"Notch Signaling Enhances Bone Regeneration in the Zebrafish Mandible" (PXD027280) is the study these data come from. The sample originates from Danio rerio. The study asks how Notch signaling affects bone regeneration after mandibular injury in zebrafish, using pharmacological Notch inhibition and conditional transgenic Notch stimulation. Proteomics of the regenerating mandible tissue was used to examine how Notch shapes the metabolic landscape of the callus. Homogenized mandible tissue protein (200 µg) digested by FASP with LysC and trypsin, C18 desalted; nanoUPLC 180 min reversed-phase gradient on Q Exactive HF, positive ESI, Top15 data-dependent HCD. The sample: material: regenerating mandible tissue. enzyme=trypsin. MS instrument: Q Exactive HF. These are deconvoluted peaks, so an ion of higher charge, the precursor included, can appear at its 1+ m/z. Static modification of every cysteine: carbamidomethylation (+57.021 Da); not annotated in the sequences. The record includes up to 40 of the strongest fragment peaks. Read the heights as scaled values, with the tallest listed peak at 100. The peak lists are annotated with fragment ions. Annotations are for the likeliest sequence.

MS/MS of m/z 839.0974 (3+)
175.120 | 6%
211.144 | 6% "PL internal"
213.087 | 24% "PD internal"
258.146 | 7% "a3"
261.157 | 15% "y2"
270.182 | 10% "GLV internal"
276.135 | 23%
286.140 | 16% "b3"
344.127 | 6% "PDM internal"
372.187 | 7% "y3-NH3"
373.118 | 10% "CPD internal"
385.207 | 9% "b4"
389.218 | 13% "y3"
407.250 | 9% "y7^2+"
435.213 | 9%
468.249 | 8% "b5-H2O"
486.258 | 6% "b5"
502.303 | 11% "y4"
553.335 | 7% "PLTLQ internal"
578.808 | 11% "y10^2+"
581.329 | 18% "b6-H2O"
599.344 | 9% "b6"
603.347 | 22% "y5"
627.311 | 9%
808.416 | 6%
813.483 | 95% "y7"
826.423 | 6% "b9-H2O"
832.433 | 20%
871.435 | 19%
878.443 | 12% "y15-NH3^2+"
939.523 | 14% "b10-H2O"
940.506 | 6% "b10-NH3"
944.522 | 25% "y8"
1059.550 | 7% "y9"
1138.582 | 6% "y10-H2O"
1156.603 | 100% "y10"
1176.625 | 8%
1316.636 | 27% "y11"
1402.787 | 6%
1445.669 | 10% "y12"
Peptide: N[Deamidated]GLVTIGSTLLECPDMPLTLQNK - 0.98
Mods: deamidation on N1
Molecular formula: C108H183N27O37S2
Calculated monoisotopic mass: 2514.2710 Da
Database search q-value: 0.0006
From protein: Apolipoprotein Bb, tandem duplicate 1 isoform X1 (apobb.1, A0A8M2B7H0)
Position in protein: 1593-1615
Protein's organism: Danio rerio
Precursor neutral mass: 2514.270 Da
Residues whose order the peaks leave open: N1-L3, G7-L11, P17-L18, N22-K23